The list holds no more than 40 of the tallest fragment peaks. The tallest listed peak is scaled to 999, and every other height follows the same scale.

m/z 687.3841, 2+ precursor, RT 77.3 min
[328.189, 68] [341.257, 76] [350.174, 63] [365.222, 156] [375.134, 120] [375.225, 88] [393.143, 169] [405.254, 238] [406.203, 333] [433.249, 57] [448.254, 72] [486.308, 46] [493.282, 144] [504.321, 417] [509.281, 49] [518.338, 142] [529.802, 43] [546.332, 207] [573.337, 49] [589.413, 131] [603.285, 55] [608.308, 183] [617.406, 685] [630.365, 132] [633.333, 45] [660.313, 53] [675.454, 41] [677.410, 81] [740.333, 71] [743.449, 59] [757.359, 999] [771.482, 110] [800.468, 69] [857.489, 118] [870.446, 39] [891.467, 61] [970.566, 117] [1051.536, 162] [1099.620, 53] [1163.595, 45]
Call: VIKYLPGPLQDM (possible, 50%); or VLKYLPGPLQDM (possible, 50%)
I/L variants: identical fragment masses.
Observed mass: 1372.754 Da
Peak annotations under the best match: 341.257: b3, 365.222: int(LPGP), 375.134: y3-18, 393.143: y3, 405.254: int(IKY), 486.308: b4-18, 493.282: int(PGPLQ), 504.321: b4, 518.338: int(IKYL), 589.413: a5, 603.285: y5, 608.308: int(PGPLQD), 617.406: b5, 660.313: y6, 740.333: y7-17, 757.359: y7, 771.482: b7, 870.446: y8

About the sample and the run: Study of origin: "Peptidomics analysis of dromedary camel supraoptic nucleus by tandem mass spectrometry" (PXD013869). The sample analysed here came from Camelus dromedarius. Seasonal peptidomics of the dromedary camel supraoptic nucleus, part of a study linking hypothalamo-neurohypophyseal system adaptation to summer dehydration. Tissue extracts from summer (n=3) and winter (n=4) animals were pooled by season, fractionated by HPLC, and peptide-containing fractions were characterized by LC-MS/MS for qualitative comparison. Sample conditions: run type: fraction series; material: supraoptic nucleus; setting: winter; extract: aqueous 2,5-dihydroxybenzoic acid extract, C18 HPLC fraction. The workflow contained no protease digestion step. The mass spectrometer used for acquisition was impact HD.